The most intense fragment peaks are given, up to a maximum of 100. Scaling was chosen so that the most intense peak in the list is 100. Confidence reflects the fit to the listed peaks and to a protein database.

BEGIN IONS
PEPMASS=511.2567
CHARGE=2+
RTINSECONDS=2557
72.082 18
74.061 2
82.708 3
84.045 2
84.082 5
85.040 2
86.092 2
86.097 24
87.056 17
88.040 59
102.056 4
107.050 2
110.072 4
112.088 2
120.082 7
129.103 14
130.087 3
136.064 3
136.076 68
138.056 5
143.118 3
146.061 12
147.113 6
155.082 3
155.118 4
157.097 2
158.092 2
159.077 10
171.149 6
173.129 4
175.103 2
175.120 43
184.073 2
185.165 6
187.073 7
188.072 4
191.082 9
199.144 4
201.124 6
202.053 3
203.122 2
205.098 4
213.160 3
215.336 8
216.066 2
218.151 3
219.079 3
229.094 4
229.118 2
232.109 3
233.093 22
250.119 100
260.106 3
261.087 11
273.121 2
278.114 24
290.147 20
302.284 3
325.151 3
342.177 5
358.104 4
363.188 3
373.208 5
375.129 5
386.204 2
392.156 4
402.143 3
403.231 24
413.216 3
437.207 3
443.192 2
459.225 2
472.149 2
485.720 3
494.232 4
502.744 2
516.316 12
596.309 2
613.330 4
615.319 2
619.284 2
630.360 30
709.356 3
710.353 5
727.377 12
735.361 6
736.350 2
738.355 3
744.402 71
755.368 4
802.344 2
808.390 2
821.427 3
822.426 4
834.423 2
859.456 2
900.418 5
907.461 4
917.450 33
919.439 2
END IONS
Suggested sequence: NYNNLLDR (confident)
Modified residues: none
Formula: C43H68N14O15
Calculated monoisotopic mass: 1020.4989 Da
Mass error: -0.0 ppm
Species: Ectocarpus siliculosus
Precursor neutral mass: 1020.499 Da
What each peak is: 250.119 (a2), 744.402 (y6), 136.076 (immonium Y), 88.040 (immonium D), 175.120 (y1), 630.360 (y5), 86.097 (immonium L/I), 278.114 (b2), 403.231 (y3), 290.147 (y2), 87.056 (a1), 727.377 (y6-NH3), 516.316 (y4), 261.087 (b2-NH3), 201.124 (internal LD-CO), 375.129 (b3-NH3), 342.177 (internal NNL), 229.094 (internal NN), 613.330 (y5-NH3), 907.461 (y7), 392.156 (b3), 260.106 (b2-H2O), 273.121 (y2-NH3), 386.204 (y3-NH3), 619.284 (b5), 158.092 (y1-NH3), 502.744 (parent-NH3^2), 112.088 (immonium R-NH3), 229.118 (internal LD)

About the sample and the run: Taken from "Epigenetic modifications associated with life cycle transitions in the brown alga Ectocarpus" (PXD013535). Source organism: Ectocarpus siliculosus. The sample: strain: Ec32; material: histones from isolated nuclei; extract: acid-extracted histones, SDS-PAGE gel band, protease digest. Peptides were produced with trypsin as the protease. Instrument: Q Exactive HF-X; fragmentation: HCD.